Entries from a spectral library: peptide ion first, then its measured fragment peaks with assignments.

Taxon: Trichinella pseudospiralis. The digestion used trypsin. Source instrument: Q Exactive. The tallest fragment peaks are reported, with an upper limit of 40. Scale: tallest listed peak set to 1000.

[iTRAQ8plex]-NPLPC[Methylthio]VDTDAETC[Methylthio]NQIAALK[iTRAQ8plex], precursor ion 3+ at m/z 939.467
* 419.250, 1000 b1
* 629.386, 775 b3
* 451.313, 498 y1
* 706.469, 414 y4
* 635.431, 257 y3
* 564.397, 242 y2
* 201.182, 204
* 219.192, 190
* 203.183, 188
* 516.302, 183 b2
* 221.193, 162
* 819.557, 159 y5
* 575.871, 156
* 601.390, 155 a3
* 461.150, 151 int(PC[Methylthio]VD)
* 677.224, 128 int(PC[Methylthio]VDTD)
* 147.109, 127
* 141.093, 119
* 145.100, 116
* 305.208, 115 cleaved tag
* 632.414, 99
* 243.108, 90 int(NQ)
* 1305.597, 83 b9
* 247.055, 76 int(PC[Methylthio])
* 974.499, 74 b6
* 346.124, 69 int(PC[Methylthio]V)
* 875.440, 68 b5
* 143.101, 61
* 418.247, 60
* 143.109, 58
* 628.384, 57
* 1089.525, 57 b7
* 1505.669, 55 b11
* 688.955, 54
* 659.214, 52
* 264.045, 50 int(C[Methylthio]N)
* 201.087, 50 int(AE)
* 877.302, 48
* 213.086, 46
* 562.198, 41 int(PC[Methylthio]VDT)
Assignment confidence: firm

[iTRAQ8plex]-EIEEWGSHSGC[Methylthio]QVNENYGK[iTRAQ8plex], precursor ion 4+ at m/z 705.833
* 508.335, 1000 y2
* 136.075, 728 Y immonium
* 434.250, 572 b1
* 847.363, 495 b12^2
* 110.071, 476 H immonium
* 159.091, 313 W immonium
* 201.182, 295
* 805.422, 291 b4
* 1129.539, 288
* 451.314, 267 y1
* 791.848, 267
* 219.193, 264
* 676.374, 257 b3
* 547.335, 253 b2
* 203.183, 252
* 102.055, 241 E immonium
* 221.193, 235
* 783.332, 218 b11^2
* 671.403, 199 y3
* 708.840, 182 b10^2
* 226.081, 177 int(NE-18)
* 680.327, 168 b9^2
* 699.828, 146 b10-18^2
* 147.108, 139
* 622.812, 134
* 833.360, 134
* 897.401, 128
* 141.093, 126
* 244.091, 126 int(NE)
* 636.807, 124 b8^2
* 1135.536, 124 b7
* 769.833, 119
* 785.447, 111 y4
* 250.119, 108
* 769.333, 106
* 1048.518, 105 b6
* 101.071, 94 Q immonium
* 145.100, 91
* 225.098, 89 int(SH)
* 305.208, 86
Assignment confidence: firm

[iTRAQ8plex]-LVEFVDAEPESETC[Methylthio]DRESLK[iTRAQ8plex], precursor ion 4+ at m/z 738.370
* 646.403, 1000 b3
* 872.411, 724 y12^2
* 418.291, 693 b1
* 793.471, 604 b4
* 517.361, 553 b2
* 759.361, 376 y10^2
* 1007.560, 331 b6
* 203.183, 323
* 102.055, 297 E immonium
* 201.182, 285
* 199.108, 271 int(EP-28)
* 227.102, 208 int(EP)
* 221.194, 205
* 219.193, 199
* 1439.603, 191
* 159.076, 179 int(DA-28)
* 823.887, 179 y11^2
* 187.072, 172 int(DA)
* 451.312, 171 y1
* 147.110, 168
* 141.093, 154
* 1078.596, 144 b7
* 305.208, 140 cleaved tag
* 145.100, 137
* 215.102, 130 int(VD)
* 892.537, 119 b5
* 468.788, 108 y5^2
* 715.846, 106 y9^2
* 362.170, 101 int(FVD)
* 397.238, 100
* 1207.643, 97 b8
* 390.297, 93 a1
* 765.477, 88 a4
* 1525.632, 87
* 582.276, 85
* 651.322, 77 y8^2
* 201.087, 75 int(AE)
* 219.149, 72
* 1029.952, 45 y15^2
* 159.103, 44
Assignment confidence: firm

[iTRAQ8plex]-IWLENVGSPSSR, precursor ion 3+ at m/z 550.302
* 418.292, 1000 b1
* 590.286, 938 y6
* 110.071, 410
* 604.371, 409 b2
* 159.091, 379 W immonium
* 175.119, 328 y1
* 136.075, 319
* 166.101, 284
* 446.232, 269 y4
* 201.182, 245
* 305.208, 234
* 145.100, 234
* 102.055, 222 E immonium
* 451.314, 213
* 163.097, 208
* 429.207, 204 y4-17
* 803.397, 185 y8
* 846.491, 172 b4
* 141.093, 166
* 219.192, 164
* 717.459, 161 b3
* 162.094, 160
* 130.065, 158
* 203.183, 156
* 143.101, 152
* 689.353, 149 y7
* 163.111, 144
* 221.193, 139
* 147.109, 138
* 153.107, 137
* 554.347, 133
* 205.121, 133
* 174.130, 129
* 576.376, 126 a2
* 390.298, 124 a1
* 229.165, 118
* 169.097, 115
* 533.266, 113 y5
* 572.279, 109 y6-18
* 158.092, 109 y1-17
Assignment confidence: firm